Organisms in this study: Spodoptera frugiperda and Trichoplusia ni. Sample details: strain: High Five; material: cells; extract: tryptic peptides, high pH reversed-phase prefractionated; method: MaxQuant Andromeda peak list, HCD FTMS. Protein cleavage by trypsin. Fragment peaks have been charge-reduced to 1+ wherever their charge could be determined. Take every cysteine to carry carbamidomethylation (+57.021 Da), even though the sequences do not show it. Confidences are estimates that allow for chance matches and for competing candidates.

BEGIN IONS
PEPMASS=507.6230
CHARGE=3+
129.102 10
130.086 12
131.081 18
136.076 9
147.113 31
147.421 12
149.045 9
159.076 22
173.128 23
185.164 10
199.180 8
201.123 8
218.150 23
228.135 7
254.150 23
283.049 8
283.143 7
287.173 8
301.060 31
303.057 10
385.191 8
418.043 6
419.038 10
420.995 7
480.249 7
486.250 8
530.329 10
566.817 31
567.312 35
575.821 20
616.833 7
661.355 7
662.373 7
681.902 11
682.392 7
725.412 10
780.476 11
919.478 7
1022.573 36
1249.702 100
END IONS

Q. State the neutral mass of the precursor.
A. 1519.847 Da, the result of (m/z minus 1.00728) times 3.

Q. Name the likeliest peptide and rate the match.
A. ASIVQNQHLAQLAK
Reliability: firm, 99%

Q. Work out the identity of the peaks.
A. 147.113 -> y1, 218.150 -> y2, 530.329 -> y5, 780.476 -> y7, 1022.573 -> y9, 575.821 -> y10(2+), 1249.702 -> y11, 681.902 -> y12(2+), 725.412 -> y13(2+), 159.076 -> b2, 129.102 -> y1-H2O, 130.086 -> y1-NH3, 201.123 -> y2-NH3, 567.312 -> y10-NH3(2+), 254.150 -> b3-H2O, 131.081 -> a2, 228.135 -> internal-VQ

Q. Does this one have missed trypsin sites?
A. Count: 0.

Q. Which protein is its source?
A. Ribonuclease 3 (A0A2P1DM67, Spodoptera frugiperda), residues 936 to 949 (shared; other genes: 3).

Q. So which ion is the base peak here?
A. m/z 1249.702 corresponds to y11, i.e. the last 11 residues (VQNQHLAQLAK), charge 1+.

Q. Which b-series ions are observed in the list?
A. b2.